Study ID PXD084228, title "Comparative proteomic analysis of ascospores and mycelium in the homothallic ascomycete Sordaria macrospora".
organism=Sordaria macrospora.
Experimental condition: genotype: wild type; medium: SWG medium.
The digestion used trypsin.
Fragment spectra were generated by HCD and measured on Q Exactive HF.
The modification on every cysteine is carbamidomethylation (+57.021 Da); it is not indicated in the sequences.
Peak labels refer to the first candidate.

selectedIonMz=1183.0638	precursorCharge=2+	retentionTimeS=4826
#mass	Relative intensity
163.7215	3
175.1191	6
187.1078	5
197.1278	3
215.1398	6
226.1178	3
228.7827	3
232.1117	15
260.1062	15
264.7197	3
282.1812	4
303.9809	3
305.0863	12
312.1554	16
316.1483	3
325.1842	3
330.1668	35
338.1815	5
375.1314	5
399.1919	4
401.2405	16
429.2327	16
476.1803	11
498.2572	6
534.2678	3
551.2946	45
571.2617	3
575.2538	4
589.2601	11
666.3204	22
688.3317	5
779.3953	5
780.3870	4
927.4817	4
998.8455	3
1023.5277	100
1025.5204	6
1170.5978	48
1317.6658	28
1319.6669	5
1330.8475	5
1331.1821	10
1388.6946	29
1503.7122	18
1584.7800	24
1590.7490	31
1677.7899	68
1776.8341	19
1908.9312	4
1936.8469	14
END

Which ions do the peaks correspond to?
y(1): 175.1191
y(2): 338.1815
y(4): 551.2946
y(5): 666.3204
y(6): 779.3953
y(8): 1023.5277
y(9): 1170.5978
y(10): 1317.6658
y(11): 1388.6946
y(12): 1503.7122
y(13): 1590.7490
y(14): 1677.7899
y(15): 1776.8341
b(2): 215.1398
b(3): 330.1668
b(4): 429.2327
b(5): 589.2601
b(6): 688.3317
y(4)-17: 534.2678
b(2)-18: 197.1278
b(3)-18: 312.1554
b(5)-18: 571.2617
a(4): 401.2405
int VS: 187.1078
int VC-28: 232.1117
int VC: 260.1062
int TDV: 316.1483
int DVC: 375.1314
int TDVC: 476.1803

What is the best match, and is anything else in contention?
LTDVCVSSDAFFPFIDNVYR, 0.99

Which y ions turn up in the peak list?
y1, y2, y4, y5, y6, y8, y9, y10, y11, y12, y13, y14 and y15.

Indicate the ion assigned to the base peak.
What appears at m/z 1023.5277 is y(8), namely the last 8 residues (PFIDNVYR), charge 1+.